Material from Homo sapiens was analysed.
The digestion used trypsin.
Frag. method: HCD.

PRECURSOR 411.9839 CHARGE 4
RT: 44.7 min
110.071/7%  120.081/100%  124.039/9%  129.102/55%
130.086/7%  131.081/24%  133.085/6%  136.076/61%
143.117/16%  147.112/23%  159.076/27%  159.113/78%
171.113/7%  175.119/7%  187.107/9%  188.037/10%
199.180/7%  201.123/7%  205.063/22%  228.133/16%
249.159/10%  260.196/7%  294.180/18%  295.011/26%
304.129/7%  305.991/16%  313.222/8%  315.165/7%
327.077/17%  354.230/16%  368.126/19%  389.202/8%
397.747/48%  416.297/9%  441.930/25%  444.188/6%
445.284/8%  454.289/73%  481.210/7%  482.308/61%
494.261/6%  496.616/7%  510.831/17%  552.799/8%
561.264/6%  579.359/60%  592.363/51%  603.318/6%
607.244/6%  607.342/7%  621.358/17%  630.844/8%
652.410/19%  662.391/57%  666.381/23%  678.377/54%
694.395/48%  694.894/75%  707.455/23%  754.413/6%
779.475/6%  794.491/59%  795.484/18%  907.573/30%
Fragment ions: {"147.112": "y1 +K", "416.297": "y3 +IR", "579.359": "y4 +Y", "707.455": "y5 +K", "354.230": "y5++", "794.491": "y6 +S", "397.747": "y6++", "907.573": "y7 +I", "454.289": "y7++", "510.831": "y8++ +L", "592.363": "y9++ +Y", "694.395": "y11++ +GM[Oxidation]", "159.076": "b2 +AS", "315.165": "b4 +VG", "129.102": "y1-H2O", "130.086": "y1-NH3", "445.284": "y7-H2O++", "662.391": "y11-CH4SO++", "444.188": "b5-H2O", "561.264": "b6-CH4SO", "607.244": "b6-H2O", "131.081": "a2", "304.129": "int. VGM[Oxidation]", "368.126": "int. GM[Oxidation]Y", "481.210": "int. GM[Oxidation]YL", "136.076": "Imm-Y", "694.894": "y11++ isotope"}
Assignment: ASVGM[Oxidation]YLISKYIRK (prob. 99%)
Mods: oxidation on M5
Molecular formula: C75H125N19O20S
Calculated mass: 1643.9069 Da
Intensity explained: 55%
From protein: Asparagine synthetase [glutamine-hydrolyzing] (ASNS, P08243)
Residues: 341-354
Protein's organism: Homo sapiens
Precursor neutral mass: 1643.906 Da